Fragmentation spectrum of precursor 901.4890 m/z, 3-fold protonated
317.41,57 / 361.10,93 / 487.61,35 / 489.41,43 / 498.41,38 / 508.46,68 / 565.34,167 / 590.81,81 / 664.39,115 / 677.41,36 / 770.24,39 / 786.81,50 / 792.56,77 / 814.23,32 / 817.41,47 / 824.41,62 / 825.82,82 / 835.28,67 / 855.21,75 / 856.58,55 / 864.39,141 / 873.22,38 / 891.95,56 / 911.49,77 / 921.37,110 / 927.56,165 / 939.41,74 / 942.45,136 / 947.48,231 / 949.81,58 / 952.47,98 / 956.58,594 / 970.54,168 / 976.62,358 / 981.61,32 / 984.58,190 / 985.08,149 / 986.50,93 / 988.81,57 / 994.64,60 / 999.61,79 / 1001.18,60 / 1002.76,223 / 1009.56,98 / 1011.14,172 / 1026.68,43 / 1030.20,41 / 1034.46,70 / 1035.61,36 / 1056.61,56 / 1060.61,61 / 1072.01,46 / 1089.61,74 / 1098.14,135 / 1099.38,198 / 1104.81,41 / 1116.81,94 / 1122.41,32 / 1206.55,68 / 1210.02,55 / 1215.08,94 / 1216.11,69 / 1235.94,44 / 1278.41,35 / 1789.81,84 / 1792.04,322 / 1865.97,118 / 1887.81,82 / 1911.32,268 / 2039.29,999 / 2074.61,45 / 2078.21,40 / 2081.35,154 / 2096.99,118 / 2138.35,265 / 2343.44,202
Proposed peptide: VFIVELLLDANKENQIAGAVGFSVR
Estimated confidence: 99%
Close rivals: none in contention
Formula: C123H200N32O36; Error: -13.0 ppm; Explained intensity: 44%; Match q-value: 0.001
Peak assignments: 361.10 -> y3, 508.46 -> y4, 565.34 -> y5, 664.39 -> y6, 792.56 -> y8, 976.62 -> y10, 1104.81 -> y11, 2343.44 -> y22, 927.56 -> b8, 864.39 -> b15^2, 1911.32 -> b17, 984.58 -> b18^2, 2039.29 -> b19, 2138.35 -> b20, 1098.14 -> b21^2, 1215.08 -> b23^2, 855.21 -> b15-H2O^2, 1011.14 -> b19-H2O^2, 1060.61 -> b20-H2O^2, 947.48 -> b17-H2O^2 or b17-NH3^2

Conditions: This sample is of Desulfonema magnum str. Montpellier origin. Conditions of this sample: material: cells; medium: succinate; extract: whole-cell lysate, in-solution tryptic digest (shotgun). The digest was prepared with trypsin. Instrument | Bruker Daltonics amaZon series. Fragment masses are of low resolution, good to about 0.5 m/z.